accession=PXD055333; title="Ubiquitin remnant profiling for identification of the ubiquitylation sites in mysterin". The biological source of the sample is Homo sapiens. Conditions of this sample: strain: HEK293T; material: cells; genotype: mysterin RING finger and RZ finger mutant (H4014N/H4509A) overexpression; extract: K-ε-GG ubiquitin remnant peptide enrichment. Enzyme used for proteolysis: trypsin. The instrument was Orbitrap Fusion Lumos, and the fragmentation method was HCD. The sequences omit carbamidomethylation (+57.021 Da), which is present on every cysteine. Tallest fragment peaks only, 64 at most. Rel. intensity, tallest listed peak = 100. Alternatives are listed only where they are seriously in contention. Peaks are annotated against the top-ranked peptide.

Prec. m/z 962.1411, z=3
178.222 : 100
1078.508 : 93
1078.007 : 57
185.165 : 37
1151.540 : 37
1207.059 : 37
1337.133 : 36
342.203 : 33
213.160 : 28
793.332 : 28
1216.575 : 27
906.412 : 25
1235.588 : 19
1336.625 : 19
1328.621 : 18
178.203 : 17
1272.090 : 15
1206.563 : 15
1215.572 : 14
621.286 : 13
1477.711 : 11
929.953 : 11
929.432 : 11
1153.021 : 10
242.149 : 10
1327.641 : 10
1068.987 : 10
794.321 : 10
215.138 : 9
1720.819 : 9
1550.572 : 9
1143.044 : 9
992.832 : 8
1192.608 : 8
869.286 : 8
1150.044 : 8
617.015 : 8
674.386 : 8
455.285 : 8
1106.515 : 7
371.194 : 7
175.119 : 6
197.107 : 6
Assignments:
ion	m/z
y1	175.119
y4	621.286
y6	793.332
y7	906.412
y9	1106.515
y10	1235.588
y11	1477.711
y13	1720.819
y14++	929.432
y17++	1078.007
y18++	1151.540
y19++	1215.572
y21++	1336.625
b2	213.160
b3	342.203
b4	455.285
y17-H2O++	1068.987
y18-NH3++	1143.044
y19-H2O++	1206.563
y19-NH3++	1207.059
y21-H2O++	1327.641
a2	185.165
int IQ	242.149
int EIQ	371.194
y17++ iso1	1078.508
y21++ iso1	1337.133
Suggested sequence: LVEIQFPAEHGWK(gg)ESLLGDMEWR
Confidence: 99%
Modified residues: a diglycine remnant of ubiquitin on K13 | Elemental formula: C131H194N34O38S | Precursor mass error: +0.0 ppm | Bond coverage: 14 of 22 | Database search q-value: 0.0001 | Residues the ladder does not order: L1-V2, P7-E9, G11-W12, S15-L16, G18-D19, M20-W22